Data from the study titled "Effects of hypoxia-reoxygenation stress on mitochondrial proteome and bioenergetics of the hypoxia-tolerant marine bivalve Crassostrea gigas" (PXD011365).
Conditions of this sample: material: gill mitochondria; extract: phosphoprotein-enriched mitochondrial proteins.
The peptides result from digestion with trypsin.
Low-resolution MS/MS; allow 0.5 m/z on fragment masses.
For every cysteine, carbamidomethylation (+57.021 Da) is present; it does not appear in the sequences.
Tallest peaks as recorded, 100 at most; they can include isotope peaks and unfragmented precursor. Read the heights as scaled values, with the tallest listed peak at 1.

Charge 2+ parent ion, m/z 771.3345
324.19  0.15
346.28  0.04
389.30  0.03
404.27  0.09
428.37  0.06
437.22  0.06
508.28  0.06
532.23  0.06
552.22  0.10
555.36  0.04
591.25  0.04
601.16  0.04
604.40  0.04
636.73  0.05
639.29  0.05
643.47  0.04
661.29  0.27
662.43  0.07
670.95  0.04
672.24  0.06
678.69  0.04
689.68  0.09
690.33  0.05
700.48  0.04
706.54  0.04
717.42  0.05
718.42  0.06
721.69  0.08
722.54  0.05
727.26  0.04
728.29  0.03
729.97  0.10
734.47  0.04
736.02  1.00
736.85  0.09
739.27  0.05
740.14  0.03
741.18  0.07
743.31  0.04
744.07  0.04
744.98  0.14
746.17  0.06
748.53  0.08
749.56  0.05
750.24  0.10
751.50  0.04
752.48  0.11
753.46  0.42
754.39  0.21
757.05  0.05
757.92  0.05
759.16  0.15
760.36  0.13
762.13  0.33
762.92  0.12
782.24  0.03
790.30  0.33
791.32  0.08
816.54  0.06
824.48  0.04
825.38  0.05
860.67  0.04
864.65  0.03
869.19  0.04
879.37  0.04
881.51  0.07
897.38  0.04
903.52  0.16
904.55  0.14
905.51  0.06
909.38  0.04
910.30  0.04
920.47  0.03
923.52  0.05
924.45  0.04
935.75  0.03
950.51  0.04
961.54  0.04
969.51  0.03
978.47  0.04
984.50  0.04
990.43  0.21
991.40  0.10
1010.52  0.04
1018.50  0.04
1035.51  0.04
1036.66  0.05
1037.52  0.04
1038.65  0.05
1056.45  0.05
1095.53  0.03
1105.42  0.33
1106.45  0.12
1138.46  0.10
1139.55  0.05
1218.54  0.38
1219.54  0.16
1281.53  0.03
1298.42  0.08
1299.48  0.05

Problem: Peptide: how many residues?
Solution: Residue count: 12.

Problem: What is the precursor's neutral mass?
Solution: (m/z − 1.00728) × 2 = 1540.654 Da.

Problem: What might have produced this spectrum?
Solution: {"YCLDSLEEQCPK": "99%"}

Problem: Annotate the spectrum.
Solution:
y3 +CPK: 404.27
y4 +Q: 532.23
y5 +E: 661.29
y6 +E: 790.30
y7 +L: 903.52
y8 +S: 990.43
y9 +D: 1105.42
y10 +L: 1218.54
y11^2+ +C: 689.68
b2 +YC: 324.19
b3 +L: 437.22
b4 +D: 552.22
b5 +S: 639.29
b7 +LE: 881.51
b8 +E: 1010.52
b9 +Q: 1138.46
b10 +C: 1298.42
b10-17: 1281.53
parent-18^2+: 762.13
y5 13C: 662.43
y6 13C: 791.32
y8 13C: 991.40
y9 13C: 1106.45
b9 13C: 1139.55
y10 13C: 1219.54
b10 13C: 1299.48

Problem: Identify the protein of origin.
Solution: Rho guanine nucleotide exchange factor 12 (A0A8W8LA03), residues 756 to 767; it is shared, with other genes numbering 3.

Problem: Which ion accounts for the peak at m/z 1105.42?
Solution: The peak at m/z 1105.42 is y9: the last 9 residues (DSLEEQCPK), charge 1+.

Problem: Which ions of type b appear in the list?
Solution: b2, b3, b4, b5, b7, b8, b9 and b10.